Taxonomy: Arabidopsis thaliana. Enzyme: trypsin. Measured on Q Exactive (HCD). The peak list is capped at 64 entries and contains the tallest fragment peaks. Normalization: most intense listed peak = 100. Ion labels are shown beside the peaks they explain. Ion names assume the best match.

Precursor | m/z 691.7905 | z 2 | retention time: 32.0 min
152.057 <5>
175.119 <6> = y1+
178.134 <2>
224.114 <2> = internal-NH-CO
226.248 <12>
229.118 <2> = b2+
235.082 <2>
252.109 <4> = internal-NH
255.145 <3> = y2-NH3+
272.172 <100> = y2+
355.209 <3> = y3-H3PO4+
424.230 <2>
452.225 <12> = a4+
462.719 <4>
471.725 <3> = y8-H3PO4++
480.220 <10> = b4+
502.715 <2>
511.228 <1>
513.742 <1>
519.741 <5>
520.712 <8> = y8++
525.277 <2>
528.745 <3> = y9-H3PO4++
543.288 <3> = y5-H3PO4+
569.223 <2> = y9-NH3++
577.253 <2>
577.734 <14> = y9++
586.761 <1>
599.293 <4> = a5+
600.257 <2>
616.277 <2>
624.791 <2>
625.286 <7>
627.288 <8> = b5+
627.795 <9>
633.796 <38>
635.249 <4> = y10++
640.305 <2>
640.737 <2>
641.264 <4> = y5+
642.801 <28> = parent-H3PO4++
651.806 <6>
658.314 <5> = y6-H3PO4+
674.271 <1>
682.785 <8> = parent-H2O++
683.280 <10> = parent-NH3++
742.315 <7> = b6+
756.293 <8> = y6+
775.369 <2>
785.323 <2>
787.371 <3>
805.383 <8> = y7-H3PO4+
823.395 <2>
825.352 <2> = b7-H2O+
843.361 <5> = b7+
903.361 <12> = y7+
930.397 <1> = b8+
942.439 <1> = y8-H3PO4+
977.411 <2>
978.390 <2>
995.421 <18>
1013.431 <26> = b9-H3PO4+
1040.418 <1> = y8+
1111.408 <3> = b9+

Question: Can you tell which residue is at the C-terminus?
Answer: Arginine [R].

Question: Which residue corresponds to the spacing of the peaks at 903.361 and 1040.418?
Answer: The residue matching the gap of 137.057 is histidine (H), residue mass 137.059.

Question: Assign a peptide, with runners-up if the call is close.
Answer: LDNHFDTST(ph)PR [98%]

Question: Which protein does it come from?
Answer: Protein IQ-DOMAIN 14 (IQD14, Q8LPG9), residues 511 to 521 (shared; other genes: 3).